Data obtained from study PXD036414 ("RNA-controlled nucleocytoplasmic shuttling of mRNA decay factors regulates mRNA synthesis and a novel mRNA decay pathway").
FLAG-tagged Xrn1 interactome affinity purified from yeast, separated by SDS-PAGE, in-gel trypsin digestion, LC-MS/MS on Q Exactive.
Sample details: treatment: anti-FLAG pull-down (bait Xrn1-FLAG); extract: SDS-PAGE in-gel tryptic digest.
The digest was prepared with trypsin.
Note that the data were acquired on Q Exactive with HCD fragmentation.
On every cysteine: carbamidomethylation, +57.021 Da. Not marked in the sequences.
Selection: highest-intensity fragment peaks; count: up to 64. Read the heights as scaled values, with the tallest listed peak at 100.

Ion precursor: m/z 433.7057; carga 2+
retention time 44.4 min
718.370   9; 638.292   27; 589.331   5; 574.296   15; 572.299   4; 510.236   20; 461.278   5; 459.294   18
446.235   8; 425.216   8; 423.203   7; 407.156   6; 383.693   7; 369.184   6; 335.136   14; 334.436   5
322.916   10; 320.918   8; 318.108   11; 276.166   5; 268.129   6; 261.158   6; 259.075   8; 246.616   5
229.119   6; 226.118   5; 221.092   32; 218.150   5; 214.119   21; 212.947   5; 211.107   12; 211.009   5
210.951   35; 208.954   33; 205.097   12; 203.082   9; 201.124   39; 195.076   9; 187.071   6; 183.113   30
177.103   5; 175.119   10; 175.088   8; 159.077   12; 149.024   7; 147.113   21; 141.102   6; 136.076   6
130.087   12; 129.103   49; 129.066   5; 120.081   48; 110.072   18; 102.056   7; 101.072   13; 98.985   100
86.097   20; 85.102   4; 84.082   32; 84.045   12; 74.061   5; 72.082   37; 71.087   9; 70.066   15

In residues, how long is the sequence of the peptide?
Length: 8 residues.

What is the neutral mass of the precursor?
A neutral mass of 865.397 Da follows from (m/z − 1.00728) × 2.

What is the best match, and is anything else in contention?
{"EVGASM(+15.99)TR": "very high"}

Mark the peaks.
72.082 is imm. V; 74.061 is imm. T; 84.045 is imm. E-H2O; 102.056 is a1; 175.119 is y1; 201.124 is a2; 211.107 is b2-H2O; 229.119 is b2; 246.616 is y4-H2O²⁺; 268.129 is b3-H2O; 276.166 is y2; 369.184 is y7²⁺; 423.203 is y3; 446.235 is y4-CH4SO; 510.236 is y4; 574.296 is y6-CH4SO; 638.292 is y6